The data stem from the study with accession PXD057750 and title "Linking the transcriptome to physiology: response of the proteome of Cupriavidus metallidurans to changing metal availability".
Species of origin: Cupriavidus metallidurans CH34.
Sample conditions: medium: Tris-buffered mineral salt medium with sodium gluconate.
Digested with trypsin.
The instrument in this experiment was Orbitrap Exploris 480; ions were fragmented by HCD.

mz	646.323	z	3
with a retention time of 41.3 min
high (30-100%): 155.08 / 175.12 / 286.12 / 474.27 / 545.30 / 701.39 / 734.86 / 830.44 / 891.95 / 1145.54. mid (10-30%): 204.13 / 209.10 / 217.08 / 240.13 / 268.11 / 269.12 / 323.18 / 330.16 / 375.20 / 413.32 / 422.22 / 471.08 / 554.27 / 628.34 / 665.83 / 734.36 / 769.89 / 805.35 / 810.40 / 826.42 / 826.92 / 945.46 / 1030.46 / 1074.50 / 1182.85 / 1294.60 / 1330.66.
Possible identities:
* GPMLAHK(cam)AEDEGVAVAER, 90%
Monoisotopic mass: 1935.9473 Da | Share of listed intensity explained: 75% | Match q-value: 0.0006 | Protein match: Dihydrolipoyl dehydrogenase (odhL, Q1LLP9) | Location: 325-342 | Residues whose order the peaks leave open: G1-P2, G12-V13, A16-E17
Peak annotations:
mz,ion
545.30,y5+
155.08,b2+
175.12,y1+
701.39,y7+
1145.54,y11+
474.27,y4+
830.44,y8+
286.12,b3+
891.95,y16++
375.20,y3+
323.18,internal HK(cam)
1330.66,y12+
1074.50,y10+
945.46,y9+
734.36,y13++
209.10,internal AH
554.27,b10++
826.92,y15++ iso1
268.11,b3-H2O+
665.83,y12++
769.89,y14++
826.42,y15++